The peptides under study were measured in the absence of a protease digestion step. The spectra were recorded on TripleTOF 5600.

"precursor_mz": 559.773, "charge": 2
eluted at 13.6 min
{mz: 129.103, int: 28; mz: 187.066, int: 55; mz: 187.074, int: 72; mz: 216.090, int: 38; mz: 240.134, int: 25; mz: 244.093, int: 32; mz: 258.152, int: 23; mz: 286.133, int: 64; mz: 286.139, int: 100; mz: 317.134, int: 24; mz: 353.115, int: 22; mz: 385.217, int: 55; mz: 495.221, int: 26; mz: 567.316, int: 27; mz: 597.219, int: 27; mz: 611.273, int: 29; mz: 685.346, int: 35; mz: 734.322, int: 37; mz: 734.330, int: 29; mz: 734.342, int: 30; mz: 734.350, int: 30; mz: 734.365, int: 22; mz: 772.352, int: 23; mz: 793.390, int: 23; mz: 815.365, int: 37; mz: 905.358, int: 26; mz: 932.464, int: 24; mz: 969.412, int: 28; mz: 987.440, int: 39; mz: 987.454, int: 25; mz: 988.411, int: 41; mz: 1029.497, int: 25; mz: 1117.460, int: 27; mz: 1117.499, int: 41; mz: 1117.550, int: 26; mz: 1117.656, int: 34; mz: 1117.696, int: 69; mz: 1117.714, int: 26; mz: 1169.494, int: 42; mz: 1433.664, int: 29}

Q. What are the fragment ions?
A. 734.330 y7; 932.464 y9 +VV; 187.074 b2 +GE; 286.139 b3 +V; 385.217 b4 +V; 772.352 b8; 987.440 b10 +TN; 611.273 b6-17; 969.412 b10-18; 258.152 a3

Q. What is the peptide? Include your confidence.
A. GEVVDQGSTNL (confidence 99%)

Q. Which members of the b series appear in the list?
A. b2, b3, b4, b8 and b10.